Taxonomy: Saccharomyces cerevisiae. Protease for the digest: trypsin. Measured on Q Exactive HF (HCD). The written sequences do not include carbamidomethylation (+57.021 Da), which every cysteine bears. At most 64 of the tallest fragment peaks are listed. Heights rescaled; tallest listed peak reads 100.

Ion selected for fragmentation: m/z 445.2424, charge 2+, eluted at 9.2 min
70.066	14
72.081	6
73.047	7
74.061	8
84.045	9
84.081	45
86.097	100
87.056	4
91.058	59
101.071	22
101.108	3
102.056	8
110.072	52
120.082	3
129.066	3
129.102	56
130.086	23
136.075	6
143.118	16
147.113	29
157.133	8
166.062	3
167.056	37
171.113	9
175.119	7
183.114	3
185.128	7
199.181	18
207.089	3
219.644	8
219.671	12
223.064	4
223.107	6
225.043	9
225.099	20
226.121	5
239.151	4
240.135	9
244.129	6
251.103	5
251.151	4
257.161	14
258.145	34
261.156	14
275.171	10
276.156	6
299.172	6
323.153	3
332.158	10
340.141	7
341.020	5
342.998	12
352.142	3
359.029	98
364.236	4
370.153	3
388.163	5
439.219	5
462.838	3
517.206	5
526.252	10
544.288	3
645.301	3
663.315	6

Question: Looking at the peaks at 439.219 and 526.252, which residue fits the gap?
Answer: The residue mass of serine (S) is 87.032, which matches the gap of 87.033.

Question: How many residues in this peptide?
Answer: Residues: 7.

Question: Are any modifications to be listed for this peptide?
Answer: No reportable modification.

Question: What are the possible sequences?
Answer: LIHSYEK [0.99]

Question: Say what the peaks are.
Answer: y1 +K at 147.113, y2 +E at 276.156, y3 +Y at 439.219, y4 +S at 526.252, y5 +H at 663.315, y5^2+ at 332.158, b3 +LIH at 364.236, y1-H2O at 129.102, y1-NH3 at 130.086, y2-H2O at 258.145, y5-H2O at 645.301, y5-H2O^2+ at 323.153, a2 at 199.181, HSY-H2O internal at 370.153, HSY internal at 388.163, HSYE internal at 517.206, imm. E-H2O at 84.045, imm. K-NH3 at 84.081, imm. L/I at 86.097, imm. K at 101.108, imm. E at 102.056, imm. H at 110.072, imm. Y at 136.075

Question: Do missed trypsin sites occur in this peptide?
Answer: Count: 0.

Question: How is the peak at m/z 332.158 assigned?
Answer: m/z 332.158 corresponds to y5^2+, i.e. the last 5 residues (HSYEK), charge 2+.